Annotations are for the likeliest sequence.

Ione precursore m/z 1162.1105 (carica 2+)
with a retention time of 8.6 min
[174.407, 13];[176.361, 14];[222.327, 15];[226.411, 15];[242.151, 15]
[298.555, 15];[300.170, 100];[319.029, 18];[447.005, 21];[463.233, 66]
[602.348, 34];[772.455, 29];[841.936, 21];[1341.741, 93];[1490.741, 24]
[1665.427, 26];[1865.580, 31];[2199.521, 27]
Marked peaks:
ion	m/z
b2	300.170
y12	1341.741
b3	463.233
y5	602.348
y7	772.455
int. LQ	242.151
Ranked matches:
1. IWYLQDYPLMEVGIVELNK, probability 90%
Modified residues: none
Molecular formula: C110H167N23O30S
Matched intensity: 58%
Bond coverage: 5 of 18
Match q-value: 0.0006
Source protein: Catalase (katA, P77872)
Taxon: Helicobacter pylori
Observed mass: 2322.206 Da
Stretches of unproven order: I1-W2, L4-Y7, P8-V12, G13-I14, V15-K19

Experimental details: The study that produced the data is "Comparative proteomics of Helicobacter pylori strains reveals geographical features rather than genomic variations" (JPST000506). The proteins had been digested by trypsin.